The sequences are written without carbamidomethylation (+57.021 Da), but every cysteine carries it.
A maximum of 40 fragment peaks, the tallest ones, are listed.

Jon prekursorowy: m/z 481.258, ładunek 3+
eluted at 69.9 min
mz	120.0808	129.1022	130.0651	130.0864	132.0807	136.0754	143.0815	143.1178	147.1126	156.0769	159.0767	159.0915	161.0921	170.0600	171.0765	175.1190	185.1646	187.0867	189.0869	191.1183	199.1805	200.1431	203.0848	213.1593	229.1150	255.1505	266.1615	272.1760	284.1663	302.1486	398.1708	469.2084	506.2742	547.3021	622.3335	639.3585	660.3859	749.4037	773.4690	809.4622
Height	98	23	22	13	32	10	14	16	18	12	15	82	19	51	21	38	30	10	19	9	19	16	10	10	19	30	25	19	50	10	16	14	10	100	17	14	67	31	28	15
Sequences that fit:
1. WLDAFGIQNIHK [good]
PTMs: none; Elemental formula: C68H100N18O17; Cleavages seen: 4 of 11; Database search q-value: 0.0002; Taxon: Treponema denticola
Identified fragments:
immonium F 120.0808
y1-18 129.1022
y1-17 130.0864
y1 147.1126
immonium W 159.0915
y2-18 266.1615
a2 272.1760
y2 284.1663
y5-17 622.3335
y5 639.3585
y7 809.4622

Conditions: The sample analysed here came from Treponema denticola ATCC 35405. Sample conditions: strain: ATCC 35405. Digestion was done with trypsin. The instrument in this experiment was Q Exactive.